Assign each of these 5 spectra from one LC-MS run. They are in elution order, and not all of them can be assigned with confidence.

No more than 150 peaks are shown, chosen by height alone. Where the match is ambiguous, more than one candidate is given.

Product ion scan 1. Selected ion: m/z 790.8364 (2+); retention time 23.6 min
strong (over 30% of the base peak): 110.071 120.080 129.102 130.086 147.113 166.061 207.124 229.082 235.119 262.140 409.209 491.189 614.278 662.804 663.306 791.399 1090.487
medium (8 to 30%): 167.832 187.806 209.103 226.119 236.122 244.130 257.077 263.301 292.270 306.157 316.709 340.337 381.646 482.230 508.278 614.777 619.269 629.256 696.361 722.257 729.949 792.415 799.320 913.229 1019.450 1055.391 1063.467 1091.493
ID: [Delta:H(2)C(2)]-DDPHAC[Carbamidomethyl]YSTVFDK, probability 0.80
Observed mass: 1579.658 Da
Fragment annotation:
mz,ion
235.12,internal PH
262.14,y2
147.11,y1
1090.49,y9
662.80,y11^2+
409.21,y3
663.31,y11^2+ isotope
614.28,y10^2+
110.07,immonium H
120.08,immonium F
207.12,internal PH-CO
129.10,y1-H2O
491.19,b4
130.09,y1-NH3
229.08,a2
1091.49,y9 isotope
257.08,b2
306.16,internal PHA
614.78,y10^2+ isotope
722.26,b6
209.10,internal HA
1055.39,b9-H2O
1019.45,y8
696.36,y6
244.13,y2-H2O
236.12,internal PH isotope
508.28,y4

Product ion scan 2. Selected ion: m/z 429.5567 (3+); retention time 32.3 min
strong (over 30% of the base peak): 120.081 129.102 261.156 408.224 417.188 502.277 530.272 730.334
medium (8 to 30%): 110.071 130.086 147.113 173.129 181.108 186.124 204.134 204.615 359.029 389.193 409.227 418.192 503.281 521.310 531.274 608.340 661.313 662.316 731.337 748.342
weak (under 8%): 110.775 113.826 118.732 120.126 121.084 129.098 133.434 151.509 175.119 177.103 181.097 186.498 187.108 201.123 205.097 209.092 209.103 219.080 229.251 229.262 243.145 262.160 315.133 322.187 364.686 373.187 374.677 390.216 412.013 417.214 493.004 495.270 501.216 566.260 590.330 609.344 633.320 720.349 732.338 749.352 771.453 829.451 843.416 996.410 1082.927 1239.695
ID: EPAHLMSLFGGK, probability 0.99
Formula: C58H91N15O16S
Error: -0.5 ppm
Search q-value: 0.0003
Observed mass: 1285.648 Da
Order not shown by the fragments: E1-A3, H4-M6
Fragment annotation:
mz,ion
408.22,y4
530.27,b5-H2O
261.16,y3
417.19,b4-H2O
120.08,immonium F
129.10,y1-H2O
661.31,b6-H2O
204.13,y2
147.11,y1
531.27,b5-H2O isotope
608.34,y6
409.23,y4 isotope
173.13,internal SL-CO
130.09,y1-NH3
748.34,b7-H2O
418.19,b4-H2O isotope
181.11,internal AH-CO
110.07,immonium H
186.12,y2-H2O
521.31,y5
204.62,y4^2+
662.32,b6-H2O isotope
609.34,y6 isotope
209.10,internal AH
749.35,b7-H2O isotope
187.11,y2-NH3
374.68,b7-H2O^2+
205.10,internal FG
201.12,internal SL
390.22,y4-H2O
121.08,immonium F isotope
262.16,y3 isotope
590.33,y6-H2O
322.19,internal AHL
219.08,internal MS
177.10,internal FG-CO
243.15,y3-H2O
209.09,b2-H2O
495.27,y9^2+

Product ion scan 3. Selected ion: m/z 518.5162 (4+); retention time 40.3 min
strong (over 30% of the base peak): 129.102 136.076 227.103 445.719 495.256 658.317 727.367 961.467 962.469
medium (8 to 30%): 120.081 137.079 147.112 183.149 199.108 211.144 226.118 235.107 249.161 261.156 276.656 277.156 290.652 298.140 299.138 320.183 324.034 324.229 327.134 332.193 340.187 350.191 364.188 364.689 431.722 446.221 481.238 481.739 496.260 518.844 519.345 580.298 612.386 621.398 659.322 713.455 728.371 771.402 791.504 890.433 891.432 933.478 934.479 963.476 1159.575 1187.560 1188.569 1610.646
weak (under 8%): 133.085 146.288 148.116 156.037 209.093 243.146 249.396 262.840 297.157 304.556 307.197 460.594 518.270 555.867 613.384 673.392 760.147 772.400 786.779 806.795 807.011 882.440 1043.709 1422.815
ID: [Delta:H(2)C(2)]-RHPYFYAPELLYYANK, probability 0.85
Error: -0.3 ppm
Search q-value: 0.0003
Observed mass: 2070.036 Da
Order not shown by the fragments: R1-H2, P3-Y4, P8-E9
Fragment annotation:
mz,ion
136.08,immonium Y
961.47,b7
227.10,internal PE
727.37,b5
129.10,y1-H2O
658.32,y5
445.72,b6^2+
962.47,b7 isotope
495.26,y4
933.48,a7
890.43,b6
147.11,y1
481.24,b7^2+
332.19,y3
261.16,y2
199.11,internal PE-CO
1188.57,b9 isotope
580.30,b4
659.32,y5 isotope
891.43,b6 isotope
340.19,internal PEL
934.48,a7 isotope
481.74,b7^2+ isotope
1187.56,b9
728.37,b5 isotope
299.14,internal YY-CO
446.22,b6^2+ isotope
327.13,internal YY
277.16,internal LY
771.40,y6
364.19,b5^2+
298.14,internal APE
364.69,b5^2+ isotope
120.08,immonium F
235.11,internal YA
137.08,immonium Y isotope
320.18,b2
963.48,b7 2nd isotope
1159.58,a9
249.16,internal LY-CO
290.65,b4^2+
496.26,y4 isotope
243.15,y2-H2O
772.40,y6 isotope
209.09,internal PE-H2O
148.12,y1 isotope

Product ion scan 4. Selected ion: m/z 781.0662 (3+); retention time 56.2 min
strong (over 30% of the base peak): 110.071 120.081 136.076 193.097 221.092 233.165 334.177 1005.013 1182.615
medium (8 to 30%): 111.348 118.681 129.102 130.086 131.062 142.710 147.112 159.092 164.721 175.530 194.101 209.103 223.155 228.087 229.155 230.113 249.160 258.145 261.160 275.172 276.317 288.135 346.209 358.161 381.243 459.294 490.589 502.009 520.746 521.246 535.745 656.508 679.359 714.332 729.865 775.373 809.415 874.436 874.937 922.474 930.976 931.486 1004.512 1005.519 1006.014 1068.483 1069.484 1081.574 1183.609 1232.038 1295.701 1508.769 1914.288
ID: GYIFIDEAHITEALTWLAQK + a sodium ion in place of a proton (+21.982 Da) (site open), probability 0.90
Observed mass: 2340.177 Da
Fragment annotation:
mz,ion
193.10,a2
221.09,b2
1005.01,y17^2+ isotope
136.08,immonium Y
334.18,b3
1182.62,y10
110.07,immonium H
120.08,immonium F
233.17,internal IF-CO
346.21,y3
874.44,y15^2+
1004.51,y17^2+
1005.52,y17^2+ 2nd isotope
159.09,immonium W
258.15,y2-NH3
1295.70,y11
930.98,y16^2+
261.16,internal IF
874.94,y15^2+ isotope
147.11,y1
275.17,y2
931.49,y16^2+ isotope
1183.61,y10 isotope
1006.01,y17^2+ 3rd isotope
1081.57,y9
194.10,a2 isotope
358.16,internal IDE
130.09,y1-NH3
288.14,internal TW
129.10,y1-H2O
209.10,internal AH
459.29,y4

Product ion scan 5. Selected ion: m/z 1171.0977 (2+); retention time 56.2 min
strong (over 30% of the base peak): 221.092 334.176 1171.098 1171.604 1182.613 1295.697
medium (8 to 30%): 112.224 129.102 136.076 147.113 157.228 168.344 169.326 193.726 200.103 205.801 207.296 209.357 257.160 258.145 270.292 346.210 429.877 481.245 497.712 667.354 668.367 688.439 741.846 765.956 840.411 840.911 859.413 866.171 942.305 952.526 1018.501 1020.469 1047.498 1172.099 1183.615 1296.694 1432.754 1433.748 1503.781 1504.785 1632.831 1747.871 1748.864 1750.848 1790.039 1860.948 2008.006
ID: GYIFIDEAHITEALTWLAQK plus a sodium ion in place of a proton (+21.982 Da), site not determined, probability 0.90
Observed mass: 2340.181 Da
Fragment annotation:
mz,ion
334.18,b3
1171.60,parent^2+ isotope
221.09,b2
1182.61,y10
1171.10,parent^2+
1295.70,y11
1432.75,y12
1172.10,parent^2+ 2nd isotope
1748.86,y15 isotope
1747.87,y15
481.25,b4
1503.78,y13
1860.95,y16
346.21,y3
741.85,b13^2+
1632.83,y14
1183.62,y10 isotope
257.16,y2-H2O
1433.75,y12 isotope
147.11,y1
2008.01,y17
1504.79,y13 isotope
1296.69,y11 isotope
136.08,immonium Y
258.15,y2-NH3
200.10,internal AQ
129.10,y1-H2O

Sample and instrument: Organism of origin: Homo sapiens. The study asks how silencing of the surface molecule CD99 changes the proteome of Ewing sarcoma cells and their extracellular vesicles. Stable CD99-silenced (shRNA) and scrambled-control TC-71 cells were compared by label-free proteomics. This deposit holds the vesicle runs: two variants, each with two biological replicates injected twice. The sample: strain: TC-71; material: extracellular vesicles from cell culture medium; health: Ewing sarcoma; medium: IMDM with 10% vesicle-depleted fetal bovine serum; time: 24 h conditioning; extract: RIPA lysate, tryptic digest. The protease used was trypsin. Data acquired on Q Exactive.